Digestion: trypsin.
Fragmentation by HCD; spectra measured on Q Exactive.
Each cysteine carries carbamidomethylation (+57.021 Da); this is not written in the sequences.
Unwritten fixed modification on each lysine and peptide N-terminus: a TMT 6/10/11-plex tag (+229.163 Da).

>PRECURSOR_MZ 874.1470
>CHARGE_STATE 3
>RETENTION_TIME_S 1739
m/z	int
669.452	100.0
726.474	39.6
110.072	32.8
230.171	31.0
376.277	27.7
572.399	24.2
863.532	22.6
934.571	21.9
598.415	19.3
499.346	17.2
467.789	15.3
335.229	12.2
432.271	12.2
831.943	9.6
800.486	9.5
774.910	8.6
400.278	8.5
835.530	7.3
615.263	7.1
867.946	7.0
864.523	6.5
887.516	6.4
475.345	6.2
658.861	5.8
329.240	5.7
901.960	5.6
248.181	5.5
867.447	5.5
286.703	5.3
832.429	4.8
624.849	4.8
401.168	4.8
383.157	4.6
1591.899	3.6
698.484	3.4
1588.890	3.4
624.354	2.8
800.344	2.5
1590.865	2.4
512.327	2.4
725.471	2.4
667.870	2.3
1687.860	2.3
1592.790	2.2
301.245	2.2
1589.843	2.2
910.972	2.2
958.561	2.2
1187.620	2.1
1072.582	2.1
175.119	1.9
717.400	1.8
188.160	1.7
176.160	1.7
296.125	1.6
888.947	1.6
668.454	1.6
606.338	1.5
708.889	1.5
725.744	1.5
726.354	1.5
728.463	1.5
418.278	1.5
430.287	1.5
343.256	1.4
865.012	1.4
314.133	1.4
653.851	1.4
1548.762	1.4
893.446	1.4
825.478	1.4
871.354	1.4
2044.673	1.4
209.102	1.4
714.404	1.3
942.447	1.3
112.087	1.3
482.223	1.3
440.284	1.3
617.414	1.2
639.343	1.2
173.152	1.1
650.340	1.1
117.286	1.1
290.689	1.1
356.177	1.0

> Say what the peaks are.
376.277 is y1 +K; 475.345 is y2 +V; 572.399 is y3 +P; 286.703 is y3++; 669.452 is y4 +P; 335.229 is y4++; 800.486 is y5 +M; 887.516 is y6 +S; 958.561 is y7 +A; 329.240 is b1 +V; 400.278 is b2 +A; 499.346 is b3 +V; 598.415 is b4 +V; 726.474 is b5 +Q; 863.532 is b6 +H; 432.271 is b6++; 934.571 is b7 +A; 467.789 is b7++; 624.354 is b10++ +PSE; 667.870 is b11++ +S; 717.400 is b12++ +V; 774.910 is b13++ +D; 831.943 is b14++ +N; 910.972 is b16++ +AS; 658.861 is b11-H2O++; 708.889 is b12-NH3++; 901.960 is b16-H2O++; 301.245 is a1; 401.168 is int(PSES); 615.263 is int(PSESVD); 110.072 is imm H; 230.171 is tag ion

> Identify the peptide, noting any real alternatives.
VAVVQHAPSESVDNASMPPVK
ID confidence: confident, 99%

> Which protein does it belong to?
Collagen alpha-3(VI) chain (COL6A3, P12111), residues 2664 to 2684.

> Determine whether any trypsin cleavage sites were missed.
Count: 0.

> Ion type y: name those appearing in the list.
y1, y2, y3, y4, y5, y6 and y7.

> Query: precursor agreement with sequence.
Expected m/z 874.1438; deviation +3.6 ppm.